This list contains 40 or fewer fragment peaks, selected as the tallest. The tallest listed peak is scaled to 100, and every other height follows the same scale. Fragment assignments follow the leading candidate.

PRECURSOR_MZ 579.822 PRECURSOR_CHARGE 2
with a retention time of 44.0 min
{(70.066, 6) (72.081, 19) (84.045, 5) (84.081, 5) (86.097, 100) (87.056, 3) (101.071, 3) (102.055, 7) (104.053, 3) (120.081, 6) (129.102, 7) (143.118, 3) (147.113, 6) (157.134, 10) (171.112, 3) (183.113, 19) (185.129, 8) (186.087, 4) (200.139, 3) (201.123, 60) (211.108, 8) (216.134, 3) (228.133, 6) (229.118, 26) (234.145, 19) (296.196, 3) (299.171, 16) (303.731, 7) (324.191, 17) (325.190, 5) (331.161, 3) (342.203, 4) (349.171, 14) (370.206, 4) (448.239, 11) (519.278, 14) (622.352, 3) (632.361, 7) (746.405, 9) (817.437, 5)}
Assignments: 147.113 is y1 +K; 234.145 is y2 +S; 349.171 is y3 +D; 448.239 is y4 +V; 519.278 is y5 +A; 632.361 is y6 +L; 746.405 is y7 +N; 817.437 is y8 +A; 229.118 is b2 +EV; 342.203 is b3 +L; 129.102 is y1-H2O; 216.134 is y2-H2O; 331.161 is y3-H2O; 211.108 is b2-H2O; 324.191 is b3-H2O; 622.352 is b6-H2O; 102.055 is a1; 201.123 is a2; 143.118 is internal-AV-CO; 157.134 is internal-LA-CO; 171.112 is internal-AV; 185.129 is internal-LA; 186.087 is internal-AN; 200.139 is internal-NL-CO; 228.133 is internal-NL; 299.171 is internal-LAN; 370.206 is internal-ANLA; 72.081 is immonium V; 84.045 is immonium E-H2O; 84.081 is immonium K-NH3; 86.097 is immonium L/I; 87.056 is immonium N
Peptide candidates: {"EVLANLAVDSK": 0.99}
Modifications: none
Theoretical neutral mass: 1157.6292 Da
Bond coverage: 9 of 10
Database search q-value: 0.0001

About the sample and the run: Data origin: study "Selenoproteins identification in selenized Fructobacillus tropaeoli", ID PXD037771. Species of origin: Fructobacillus tropaeoli. The sample: strain: CRL 2034; material: cell-free extract; medium: MRSf; time: 24 h growth; extract: size-exclusion chromatography selenium peak fraction, trypsin digest. Protease for the digest: trypsin. Mass spectrometer Q Exactive HF, fragmentation HCD.